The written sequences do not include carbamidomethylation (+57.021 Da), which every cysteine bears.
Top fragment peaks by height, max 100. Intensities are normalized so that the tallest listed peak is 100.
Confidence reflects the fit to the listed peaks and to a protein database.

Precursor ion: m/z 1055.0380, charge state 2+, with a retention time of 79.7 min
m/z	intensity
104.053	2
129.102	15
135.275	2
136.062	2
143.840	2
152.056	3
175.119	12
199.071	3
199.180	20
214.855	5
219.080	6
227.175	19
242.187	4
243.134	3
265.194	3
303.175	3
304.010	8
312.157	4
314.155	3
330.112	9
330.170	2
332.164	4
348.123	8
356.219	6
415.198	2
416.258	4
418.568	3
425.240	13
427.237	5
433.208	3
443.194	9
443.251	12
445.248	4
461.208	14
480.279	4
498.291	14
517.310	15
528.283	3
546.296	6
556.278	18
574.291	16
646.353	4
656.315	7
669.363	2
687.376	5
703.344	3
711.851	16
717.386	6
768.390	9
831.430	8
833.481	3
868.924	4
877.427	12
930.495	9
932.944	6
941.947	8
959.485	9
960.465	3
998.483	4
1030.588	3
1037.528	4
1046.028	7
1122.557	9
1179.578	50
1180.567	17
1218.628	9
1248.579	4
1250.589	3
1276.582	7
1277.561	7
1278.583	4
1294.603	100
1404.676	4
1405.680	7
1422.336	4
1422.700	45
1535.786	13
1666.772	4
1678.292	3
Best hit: LIESMIKN(+0.98)GYQNAETLQR (very strong, 99%)
Modifications: deamidation on N8 | Molecular formula: C90H149N25O31S | Monoisotopic mass: 2108.0572 Da | Intensity explained: 77% | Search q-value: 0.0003 | From protein: Aconitate hydratase B (acnB, A0AAI8QH17) | Position in protein: 626-643 | Organism: Helicobacter cinaedi | Neutral mass: 2108.061 Da
Peak annotations:
ion	m/z
y11	1294.603
y10	1179.578
y12	1422.700
a2	199.180
b2	227.175
b5-H2O	556.278
y12²⁺	711.851
b5	574.291
y4	517.310
internal-IESM	461.208
b4-H2O	425.240
y13	1535.786
b4	443.251
y1	175.119
y15²⁺	877.427
internal-ESM-H2O	330.112
y8	959.485
y9	1122.557
y13²⁺	768.390
b8	930.495
internal-ESM	348.123
y7	831.430
y16²⁺	941.947
y11-H2O	1276.582
y11-NH3	1277.561
y12-NH3	1405.680
precursor-H2O²⁺	1046.028
internal-SM	219.080
b3	356.219
y16-H2O²⁺	932.944
y6	717.386
a5	546.296
b6	687.376
y5	646.353
internal-IK	242.187
internal-SMI	332.164
y17²⁺	998.483
y15-NH3²⁺	868.924
y12-H2O	1404.676
y3	416.258
y12-NH3²⁺	703.344
y2	303.175
internal-IE	243.134
internal-SMI-H2O	314.155
b6-H2O	669.363
immonium M	104.053

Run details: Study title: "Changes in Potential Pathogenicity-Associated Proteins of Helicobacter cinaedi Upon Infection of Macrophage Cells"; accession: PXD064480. Biological source: Helicobacter cinaedi CCUG 18818 = ATCC BAA-847. Experimental condition: strain: ATCC BAA-847. Digestion protease: trypsin. Instrument used: Q Exactive HF.